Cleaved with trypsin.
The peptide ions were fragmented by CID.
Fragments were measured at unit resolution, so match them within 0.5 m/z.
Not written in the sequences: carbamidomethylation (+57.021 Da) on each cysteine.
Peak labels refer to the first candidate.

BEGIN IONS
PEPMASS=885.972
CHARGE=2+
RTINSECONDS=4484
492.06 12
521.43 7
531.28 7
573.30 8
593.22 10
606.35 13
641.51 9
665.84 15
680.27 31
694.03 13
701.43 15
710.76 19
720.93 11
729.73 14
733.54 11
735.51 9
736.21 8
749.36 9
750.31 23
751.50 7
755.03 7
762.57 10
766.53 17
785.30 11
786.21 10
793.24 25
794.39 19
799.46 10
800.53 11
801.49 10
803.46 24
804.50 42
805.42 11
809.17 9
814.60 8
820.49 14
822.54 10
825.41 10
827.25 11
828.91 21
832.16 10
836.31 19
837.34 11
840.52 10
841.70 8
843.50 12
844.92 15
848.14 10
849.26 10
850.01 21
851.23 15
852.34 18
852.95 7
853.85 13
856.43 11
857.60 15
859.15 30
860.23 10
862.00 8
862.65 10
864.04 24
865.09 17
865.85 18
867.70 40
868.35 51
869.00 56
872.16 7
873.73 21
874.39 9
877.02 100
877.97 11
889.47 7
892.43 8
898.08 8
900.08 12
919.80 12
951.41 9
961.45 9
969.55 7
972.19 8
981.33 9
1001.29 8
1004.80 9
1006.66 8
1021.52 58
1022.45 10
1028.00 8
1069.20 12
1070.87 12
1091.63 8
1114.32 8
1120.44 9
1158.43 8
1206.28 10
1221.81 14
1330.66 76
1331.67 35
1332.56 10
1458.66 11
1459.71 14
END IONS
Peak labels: y4 at 492.06 | y5 at 593.22 | y6 at 680.27 | y7 at 793.24 | y8 at 892.43 | y9 at 1021.52 | y10 at 1120.44 | y12 at 1330.66 | y13 at 1458.66 | b7 at 750.31 | b10 at 1091.63 | b5-17 at 521.43 | b9-17 at 961.45 | parent-18^2 at 877.02 | b7 iso1 at 751.50 | y9 iso1 at 1022.45 | y12 iso1 at 1331.67
Top hit: QAIQPLVEVLSTGMER
Probability correct: 0.99
Chemical formula: C76H131N21O25S | Monoisotopic mass: 1769.9346 Da | Intensity explained: 28% | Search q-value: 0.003 | Neutral mass: 1769.929 Da